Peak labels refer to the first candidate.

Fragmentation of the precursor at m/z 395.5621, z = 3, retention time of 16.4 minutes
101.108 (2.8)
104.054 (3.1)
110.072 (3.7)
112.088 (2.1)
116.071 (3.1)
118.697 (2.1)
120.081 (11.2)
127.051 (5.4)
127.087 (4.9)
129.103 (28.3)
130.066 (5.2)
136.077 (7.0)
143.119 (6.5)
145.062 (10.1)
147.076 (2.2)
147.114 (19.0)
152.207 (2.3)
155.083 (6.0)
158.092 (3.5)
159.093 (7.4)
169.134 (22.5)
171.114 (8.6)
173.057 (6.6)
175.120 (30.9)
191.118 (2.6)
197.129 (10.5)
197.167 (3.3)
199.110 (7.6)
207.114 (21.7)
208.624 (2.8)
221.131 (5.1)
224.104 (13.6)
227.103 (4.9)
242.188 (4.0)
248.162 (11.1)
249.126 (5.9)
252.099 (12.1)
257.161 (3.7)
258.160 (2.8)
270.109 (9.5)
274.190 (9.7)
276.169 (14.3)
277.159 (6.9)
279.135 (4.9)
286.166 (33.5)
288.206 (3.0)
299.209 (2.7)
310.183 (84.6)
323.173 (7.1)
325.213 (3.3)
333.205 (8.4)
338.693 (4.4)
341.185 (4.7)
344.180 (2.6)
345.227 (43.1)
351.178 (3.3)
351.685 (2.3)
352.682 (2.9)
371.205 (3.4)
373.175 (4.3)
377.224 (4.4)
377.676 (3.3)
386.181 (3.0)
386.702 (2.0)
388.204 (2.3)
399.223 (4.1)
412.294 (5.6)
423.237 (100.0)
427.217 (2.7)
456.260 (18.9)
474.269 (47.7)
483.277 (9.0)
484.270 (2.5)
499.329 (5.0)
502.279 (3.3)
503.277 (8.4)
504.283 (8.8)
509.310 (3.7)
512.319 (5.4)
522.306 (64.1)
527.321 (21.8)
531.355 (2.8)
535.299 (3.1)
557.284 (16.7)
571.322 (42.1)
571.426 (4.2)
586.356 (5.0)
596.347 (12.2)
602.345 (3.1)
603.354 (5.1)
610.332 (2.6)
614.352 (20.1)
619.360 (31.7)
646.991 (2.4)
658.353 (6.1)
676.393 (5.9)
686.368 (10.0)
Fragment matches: y4 474.269, y3 345.227, y5 571.322, y5²⁺ 286.166, y1 175.120, b5 527.321, b6 614.352, y4-H2O 456.260, b6-H2O 596.347, y2 274.190, y5-H2O²⁺ 277.159, y6 658.353, b4 412.294, a6 586.356, a5 499.329, GLDS internal 373.175, IGLD internal 399.223, b2 242.188, b5-H2O 509.310, y2-NH3 257.161, y1-NH3 158.092, a1 101.108, b3 299.209, imm(R-NH3) 112.088
Best hit: KIGLDSPEAVR (prob. 99%)
Chemical formula: C51H89N15O17; Calculated mass: 1183.6561 Da; Mass error: +7.1 ppm; Share of listed intensity explained: 32%; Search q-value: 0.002; Precursor neutral mass: 1183.664 Da; Termini: one end was not made by the enzyme; Stretches of unproven order: K1-I2

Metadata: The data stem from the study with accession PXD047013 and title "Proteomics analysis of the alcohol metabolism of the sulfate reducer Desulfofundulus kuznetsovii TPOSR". The sample analysed here came from Desulfofundulus sp. TPOSR. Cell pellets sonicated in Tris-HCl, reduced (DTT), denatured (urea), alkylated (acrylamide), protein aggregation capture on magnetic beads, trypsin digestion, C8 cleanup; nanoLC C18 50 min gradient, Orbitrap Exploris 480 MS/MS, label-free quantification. The sample: strain: TPOSR (DSM 110707); genome: GCF_011393055.1; material: cells; treatment: lactate (20 mM) as electron donor; time: mid-exponential phase. Digestion enzyme: trypsin. Mass spectrometer Orbitrap Exploris 480, fragmentation HCD.